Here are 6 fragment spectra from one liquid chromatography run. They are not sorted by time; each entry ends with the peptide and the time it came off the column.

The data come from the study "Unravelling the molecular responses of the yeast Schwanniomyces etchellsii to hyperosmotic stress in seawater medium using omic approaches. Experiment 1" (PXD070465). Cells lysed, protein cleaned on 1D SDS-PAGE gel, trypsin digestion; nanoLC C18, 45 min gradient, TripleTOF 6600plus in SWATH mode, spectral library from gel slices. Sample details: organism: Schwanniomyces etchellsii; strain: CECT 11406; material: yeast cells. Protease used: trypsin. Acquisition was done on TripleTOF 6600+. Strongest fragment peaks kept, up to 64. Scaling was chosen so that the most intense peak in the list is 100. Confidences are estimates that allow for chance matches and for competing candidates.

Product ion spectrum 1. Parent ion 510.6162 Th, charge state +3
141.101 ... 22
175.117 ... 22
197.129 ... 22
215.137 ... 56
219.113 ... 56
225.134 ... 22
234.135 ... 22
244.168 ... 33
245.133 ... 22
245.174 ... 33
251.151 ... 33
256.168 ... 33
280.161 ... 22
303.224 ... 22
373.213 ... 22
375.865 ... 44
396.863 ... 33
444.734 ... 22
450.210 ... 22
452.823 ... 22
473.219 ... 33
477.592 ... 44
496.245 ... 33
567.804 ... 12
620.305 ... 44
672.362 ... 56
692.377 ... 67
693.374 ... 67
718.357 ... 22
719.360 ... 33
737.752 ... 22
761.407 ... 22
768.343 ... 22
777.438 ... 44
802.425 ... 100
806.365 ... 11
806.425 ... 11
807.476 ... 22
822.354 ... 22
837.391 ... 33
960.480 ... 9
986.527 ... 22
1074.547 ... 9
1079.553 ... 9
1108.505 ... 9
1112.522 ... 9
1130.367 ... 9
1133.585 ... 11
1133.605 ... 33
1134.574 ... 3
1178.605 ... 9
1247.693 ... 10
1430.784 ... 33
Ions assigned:
b2 197.13
y4(2+) 251.15
a3 256.17
y3 373.21
y14(3+) 477.59
y7 672.36
b14(2+) 692.38
y10 986.53
y11 1133.59
y14 1430.78
Candidate: VPSIFVTNGGGKPEK
P(correct): 0.98
tR = 15.8 min

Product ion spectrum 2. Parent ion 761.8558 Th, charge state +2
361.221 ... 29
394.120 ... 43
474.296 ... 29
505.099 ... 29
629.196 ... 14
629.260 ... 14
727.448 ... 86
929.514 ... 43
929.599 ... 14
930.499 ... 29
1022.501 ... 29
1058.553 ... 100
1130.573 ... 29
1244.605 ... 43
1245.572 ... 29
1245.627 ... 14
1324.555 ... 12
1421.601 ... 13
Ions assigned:
y3 361.22
b3 394.12
y4 474.30
y7 727.45
y9 929.51
y10 1058.55
y12 1244.61
Candidate: DYDAESDPGVLSVR
P(correct): 0.99
tR = 18.9 min

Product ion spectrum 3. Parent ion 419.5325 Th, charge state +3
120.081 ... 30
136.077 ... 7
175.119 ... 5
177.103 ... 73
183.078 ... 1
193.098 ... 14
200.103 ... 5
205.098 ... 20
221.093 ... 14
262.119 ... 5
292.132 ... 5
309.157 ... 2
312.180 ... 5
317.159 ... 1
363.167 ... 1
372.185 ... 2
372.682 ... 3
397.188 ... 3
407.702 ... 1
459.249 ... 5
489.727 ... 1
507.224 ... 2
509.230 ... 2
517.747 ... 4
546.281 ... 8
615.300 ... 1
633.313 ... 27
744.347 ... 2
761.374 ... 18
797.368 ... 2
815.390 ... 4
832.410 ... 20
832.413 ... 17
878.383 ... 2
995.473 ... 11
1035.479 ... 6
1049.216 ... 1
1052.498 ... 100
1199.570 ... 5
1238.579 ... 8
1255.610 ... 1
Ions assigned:
immonium F 120.08
immonium Y 136.08
y1 175.12
a2 177.10
int(GY-28) 193.10
int(AQ) 200.10
b2 205.10
int(GY) 221.09
b3 262.12
int(GYA) 292.13
y2 312.18
y5(2+) 317.16
int(YAQ) 363.17
y6-18(2+) 372.19
y6-17(2+) 372.68
y7-18(2+) 407.70
y3 459.25
y8-17(2+) 489.73
y9-18(2+) 517.75
y4 546.28
y5-18 615.30
y5 633.31
y6-17 744.35
y6 761.37
y7-17 815.39
y7 832.41
y8 995.47
y9-17 1035.48
y9 1052.50
y10 1199.57
Candidate: GFGYAQSSFHR
P(correct): 0.99
tR = 13.7 min

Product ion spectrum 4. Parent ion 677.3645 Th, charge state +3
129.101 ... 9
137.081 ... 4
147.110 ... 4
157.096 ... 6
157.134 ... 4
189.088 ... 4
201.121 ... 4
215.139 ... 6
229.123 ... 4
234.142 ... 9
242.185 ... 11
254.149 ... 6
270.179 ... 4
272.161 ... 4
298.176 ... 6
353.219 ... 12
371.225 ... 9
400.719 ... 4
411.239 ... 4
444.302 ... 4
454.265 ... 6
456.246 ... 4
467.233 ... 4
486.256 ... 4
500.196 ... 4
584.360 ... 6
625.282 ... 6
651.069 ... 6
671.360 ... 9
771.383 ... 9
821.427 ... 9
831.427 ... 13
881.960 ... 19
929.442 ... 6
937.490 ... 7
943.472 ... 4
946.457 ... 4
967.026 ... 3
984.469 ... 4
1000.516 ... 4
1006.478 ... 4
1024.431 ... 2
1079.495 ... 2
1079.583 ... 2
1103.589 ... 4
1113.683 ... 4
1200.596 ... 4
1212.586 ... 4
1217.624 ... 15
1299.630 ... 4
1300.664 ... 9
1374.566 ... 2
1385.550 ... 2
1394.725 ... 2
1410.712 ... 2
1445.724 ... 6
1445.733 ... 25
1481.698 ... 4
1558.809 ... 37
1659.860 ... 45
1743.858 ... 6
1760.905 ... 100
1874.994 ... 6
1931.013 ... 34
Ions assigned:
a2 129.10
b2 157.10
int(LS) 201.12
int(IT) 215.14
y2 234.14
a3 242.19
int(GIT-18) 254.15
b3 270.18
int(GIT) 272.16
b4-18 353.22
b4 371.23
b5-18 454.27
int(LDIN) 456.25
y8-17(2+) 486.26
parent-18(3+) 671.36
y13-17(2+) 771.38
y14-18(2+) 821.43
y16(2+) 937.49
y9 1103.59
y10-17 1200.60
y10 1217.62
y12 1445.72
y13 1558.81
y14 1659.86
y15-17 1743.86
y15 1760.91
y17 1931.01
Candidate: VGITTLDINDELRENLSK
P(correct): 0.99
tR = 27.5 min

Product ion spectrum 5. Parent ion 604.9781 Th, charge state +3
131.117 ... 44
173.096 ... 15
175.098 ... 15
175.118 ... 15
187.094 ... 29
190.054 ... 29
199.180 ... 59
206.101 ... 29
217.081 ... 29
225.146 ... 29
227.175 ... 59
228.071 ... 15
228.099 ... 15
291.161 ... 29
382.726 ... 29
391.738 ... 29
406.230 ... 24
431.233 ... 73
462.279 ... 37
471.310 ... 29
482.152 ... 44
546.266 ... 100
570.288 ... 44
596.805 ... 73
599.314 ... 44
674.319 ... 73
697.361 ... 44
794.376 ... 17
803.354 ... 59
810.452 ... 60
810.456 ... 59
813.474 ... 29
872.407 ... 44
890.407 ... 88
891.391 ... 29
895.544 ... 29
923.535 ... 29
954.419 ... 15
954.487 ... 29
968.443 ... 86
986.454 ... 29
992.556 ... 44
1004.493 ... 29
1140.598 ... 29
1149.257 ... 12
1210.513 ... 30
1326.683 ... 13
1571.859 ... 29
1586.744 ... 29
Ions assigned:
y1 175.12
a2 199.18
int(SE) 217.08
b2 227.18
y4 431.23
y5 546.27
parent-17(3+) 599.31
y6 674.32
y7 803.35
b7 810.45
y8 890.41
b8 923.54
y9-17 986.45
b9-18 992.56
y14 1586.74
Candidate: LLSRNPELSEQDAANR
P(correct): 0.99
tR = 11.1 min

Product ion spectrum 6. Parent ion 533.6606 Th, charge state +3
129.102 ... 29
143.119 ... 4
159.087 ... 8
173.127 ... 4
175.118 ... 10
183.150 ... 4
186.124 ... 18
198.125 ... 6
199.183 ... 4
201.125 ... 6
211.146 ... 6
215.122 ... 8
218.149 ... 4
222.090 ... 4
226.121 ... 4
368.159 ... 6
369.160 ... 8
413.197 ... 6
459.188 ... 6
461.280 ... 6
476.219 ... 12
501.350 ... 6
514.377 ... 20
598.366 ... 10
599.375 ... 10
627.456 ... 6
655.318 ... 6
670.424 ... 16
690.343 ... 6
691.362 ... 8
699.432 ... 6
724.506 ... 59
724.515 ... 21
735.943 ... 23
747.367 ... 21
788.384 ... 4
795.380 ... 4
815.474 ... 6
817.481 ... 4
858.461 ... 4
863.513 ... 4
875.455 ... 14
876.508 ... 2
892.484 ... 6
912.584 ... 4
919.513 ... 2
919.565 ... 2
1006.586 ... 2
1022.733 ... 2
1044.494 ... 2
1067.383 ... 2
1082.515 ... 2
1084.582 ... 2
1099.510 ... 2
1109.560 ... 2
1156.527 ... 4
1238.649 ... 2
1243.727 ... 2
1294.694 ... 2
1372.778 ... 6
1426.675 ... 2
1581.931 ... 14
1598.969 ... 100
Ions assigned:
y1 175.12
b4-17 459.19
b4 476.22
y4 514.38
y5 627.46
y12(2+) 670.42
b6 690.34
y6 724.51
y13(2+) 735.94
b7 747.37
b8 875.46
parent 1598.97
Candidate: KMTDTIGKPILLIR
P(correct): 0.99
tR = 21.3 min